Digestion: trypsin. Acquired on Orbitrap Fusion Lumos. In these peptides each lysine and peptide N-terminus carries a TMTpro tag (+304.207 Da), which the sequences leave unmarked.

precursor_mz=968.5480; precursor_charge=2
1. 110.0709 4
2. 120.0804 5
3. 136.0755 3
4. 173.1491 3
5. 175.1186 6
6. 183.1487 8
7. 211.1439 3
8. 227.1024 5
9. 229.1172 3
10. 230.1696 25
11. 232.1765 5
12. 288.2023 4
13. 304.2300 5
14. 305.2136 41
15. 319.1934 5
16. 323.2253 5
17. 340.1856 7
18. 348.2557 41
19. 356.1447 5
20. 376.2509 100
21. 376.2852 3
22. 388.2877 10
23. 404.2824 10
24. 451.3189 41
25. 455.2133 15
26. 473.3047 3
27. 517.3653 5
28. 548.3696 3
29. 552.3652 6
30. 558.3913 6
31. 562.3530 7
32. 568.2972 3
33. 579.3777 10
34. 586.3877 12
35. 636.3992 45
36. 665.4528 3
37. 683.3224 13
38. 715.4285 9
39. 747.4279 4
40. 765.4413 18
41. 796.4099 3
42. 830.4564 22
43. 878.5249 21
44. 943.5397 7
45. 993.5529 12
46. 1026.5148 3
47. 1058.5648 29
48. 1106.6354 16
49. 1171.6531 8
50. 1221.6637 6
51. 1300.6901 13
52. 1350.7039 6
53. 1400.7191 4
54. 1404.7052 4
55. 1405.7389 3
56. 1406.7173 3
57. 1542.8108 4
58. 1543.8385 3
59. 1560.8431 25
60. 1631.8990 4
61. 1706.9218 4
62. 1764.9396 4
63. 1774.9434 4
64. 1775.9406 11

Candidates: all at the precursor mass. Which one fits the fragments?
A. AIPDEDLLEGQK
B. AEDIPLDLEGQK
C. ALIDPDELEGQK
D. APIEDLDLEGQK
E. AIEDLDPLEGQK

APIEDLDLEGQK, labeled D.

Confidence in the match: 99%
Fragment ions: 451.3189 [y1], 579.3777 [y2], 636.3992 [y3], 765.4413 [y4], 878.5249 [y5], 993.5529 [y6], 1106.6354 [y7], 1221.6637 [y8], 1350.7039 [y9], 1560.8431 [y11], 376.2509 [b1], 473.3047 [b2], 586.3877 [b3], 715.4285 [b4], 830.4564 [b5], 943.5397 [b6], 1058.5648 [b7], 1171.6531 [b8], 1300.6901 [b9], 562.3530 [y2-NH3], 747.4279 [y4-H2O], 348.2557 [a1], 558.3913 [a3], 183.1487 [PI-CO internal], 211.1439 [PI internal], 229.1172 [DL internal], 340.1856 [PIE internal], 455.2133 [PIED internal], 568.2972 [PIEDL internal], 683.3224 [PIEDLD internal], 305.2136 [whole tag]